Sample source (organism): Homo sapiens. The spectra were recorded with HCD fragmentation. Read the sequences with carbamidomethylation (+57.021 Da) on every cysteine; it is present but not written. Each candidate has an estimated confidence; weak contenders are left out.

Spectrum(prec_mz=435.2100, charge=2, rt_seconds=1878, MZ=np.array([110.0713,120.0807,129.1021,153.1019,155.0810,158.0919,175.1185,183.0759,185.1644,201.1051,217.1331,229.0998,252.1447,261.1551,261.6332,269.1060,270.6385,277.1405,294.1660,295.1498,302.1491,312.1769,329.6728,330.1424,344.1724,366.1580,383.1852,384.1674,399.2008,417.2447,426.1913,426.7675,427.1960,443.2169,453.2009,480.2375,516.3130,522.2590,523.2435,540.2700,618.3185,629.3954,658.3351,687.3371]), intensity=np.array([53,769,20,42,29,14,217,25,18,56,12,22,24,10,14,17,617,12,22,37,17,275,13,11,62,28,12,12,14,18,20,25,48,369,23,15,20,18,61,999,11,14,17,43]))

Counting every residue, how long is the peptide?
7 amino acid residues.

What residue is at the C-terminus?
R, that is, arginine.

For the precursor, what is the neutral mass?
Evaluating 2 × (m/z − 1.00728) gives 868.405 Da.

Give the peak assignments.
y1 +R: 175.1185
y2 +H: 312.1769
y3 +M: 443.2169
y4 +P: 540.2700
y4(2+): 270.6385
y5 +F: 687.3371
y5(2+): 344.1724
b2 +(pyro)-QA: 183.0759
b3 +F: 330.1424
b4 +P: 427.1960
y1-17: 158.0919
y2-18: 294.1660
y2-17: 295.1498
y3-17: 426.1913
y4-18: 522.2590
y4-17: 523.2435
a2: 155.0810
a3: 302.1491
a4: 399.2008
PM-28 internal: 201.1051
PM internal: 229.0998
MH internal: 269.1060
PMH internal: 366.1580
Imm-H: 110.0713
Imm-F: 120.0807

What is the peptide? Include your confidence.
1. (pyro)-QAFPMHR (prob. 99%)

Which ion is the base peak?
m/z 540.2700 is y4: the last 4 residues (PMHR), charge 1+.